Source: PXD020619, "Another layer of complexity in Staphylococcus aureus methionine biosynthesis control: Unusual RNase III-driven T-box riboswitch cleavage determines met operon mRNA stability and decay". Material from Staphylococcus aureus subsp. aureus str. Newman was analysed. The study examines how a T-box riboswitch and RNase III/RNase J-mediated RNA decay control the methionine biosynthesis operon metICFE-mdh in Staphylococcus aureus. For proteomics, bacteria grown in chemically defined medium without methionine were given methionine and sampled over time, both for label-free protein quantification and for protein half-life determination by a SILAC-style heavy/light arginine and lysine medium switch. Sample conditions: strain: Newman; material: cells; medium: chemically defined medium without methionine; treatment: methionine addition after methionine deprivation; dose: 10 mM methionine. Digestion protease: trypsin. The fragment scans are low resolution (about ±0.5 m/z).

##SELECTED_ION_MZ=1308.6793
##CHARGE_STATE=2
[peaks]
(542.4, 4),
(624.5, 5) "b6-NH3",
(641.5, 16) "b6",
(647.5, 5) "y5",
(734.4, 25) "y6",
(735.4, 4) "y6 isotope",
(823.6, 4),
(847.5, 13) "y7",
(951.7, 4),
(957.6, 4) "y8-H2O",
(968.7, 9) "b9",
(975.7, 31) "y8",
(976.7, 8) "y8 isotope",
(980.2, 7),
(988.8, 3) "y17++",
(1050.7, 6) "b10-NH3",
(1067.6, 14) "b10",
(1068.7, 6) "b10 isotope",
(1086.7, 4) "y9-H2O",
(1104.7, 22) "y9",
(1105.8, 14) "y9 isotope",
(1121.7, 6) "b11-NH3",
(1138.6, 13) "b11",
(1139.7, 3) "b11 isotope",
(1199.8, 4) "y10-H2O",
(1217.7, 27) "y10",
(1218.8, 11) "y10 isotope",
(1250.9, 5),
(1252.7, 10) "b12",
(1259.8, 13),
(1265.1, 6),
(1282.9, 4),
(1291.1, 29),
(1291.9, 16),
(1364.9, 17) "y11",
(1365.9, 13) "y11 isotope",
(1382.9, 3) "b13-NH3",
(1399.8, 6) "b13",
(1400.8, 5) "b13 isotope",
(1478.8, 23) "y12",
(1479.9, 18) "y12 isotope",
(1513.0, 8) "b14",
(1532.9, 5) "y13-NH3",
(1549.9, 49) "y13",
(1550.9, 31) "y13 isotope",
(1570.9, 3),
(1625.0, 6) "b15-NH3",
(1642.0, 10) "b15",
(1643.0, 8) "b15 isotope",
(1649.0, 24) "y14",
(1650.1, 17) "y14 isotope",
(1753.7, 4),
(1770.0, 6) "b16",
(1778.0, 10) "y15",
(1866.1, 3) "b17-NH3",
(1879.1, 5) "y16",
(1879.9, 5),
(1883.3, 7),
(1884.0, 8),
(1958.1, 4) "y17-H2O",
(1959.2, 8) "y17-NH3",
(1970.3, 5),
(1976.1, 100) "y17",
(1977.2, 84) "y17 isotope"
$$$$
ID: VKNGLEPTEVANFLEQLSTEIER 98%
Explained intensity: 85% | Backbone bonds with an ion: 13 of 22 | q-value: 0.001 | Order not fixed by the main ion series: V1-E6, T19-R23